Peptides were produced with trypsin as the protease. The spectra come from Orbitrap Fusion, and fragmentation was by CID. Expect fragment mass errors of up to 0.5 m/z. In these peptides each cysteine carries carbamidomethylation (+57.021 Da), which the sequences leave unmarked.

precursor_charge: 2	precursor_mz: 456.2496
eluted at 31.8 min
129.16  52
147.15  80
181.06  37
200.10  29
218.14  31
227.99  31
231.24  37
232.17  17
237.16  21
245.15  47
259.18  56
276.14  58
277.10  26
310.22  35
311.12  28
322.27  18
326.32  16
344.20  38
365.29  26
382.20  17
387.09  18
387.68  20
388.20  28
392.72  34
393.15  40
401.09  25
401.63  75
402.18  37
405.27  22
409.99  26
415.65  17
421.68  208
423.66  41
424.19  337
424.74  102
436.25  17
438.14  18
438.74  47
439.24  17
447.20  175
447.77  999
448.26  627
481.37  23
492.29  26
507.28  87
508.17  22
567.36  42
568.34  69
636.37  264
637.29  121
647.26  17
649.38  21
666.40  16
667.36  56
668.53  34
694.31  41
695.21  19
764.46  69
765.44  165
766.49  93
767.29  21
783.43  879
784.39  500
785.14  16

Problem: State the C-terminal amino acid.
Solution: K = lysine.

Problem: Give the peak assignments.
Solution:
  129.16 y1-H2O
  147.15 y1
  218.14 y2
  259.18 b2-NH3
  276.14 b2
  365.29 y3
  388.20 b3-NH3
  405.27 b3
  447.20 prec-H2O++
  507.28 y5
  508.17 y5 iso1
  636.37 y6
  637.29 y6 iso1
  694.31 b6
  695.21 b6 iso1
  765.44 b7
  766.49 b7 iso1
  783.43 y7
  784.39 y7 iso1

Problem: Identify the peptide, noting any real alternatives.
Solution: KFEAAFAK - high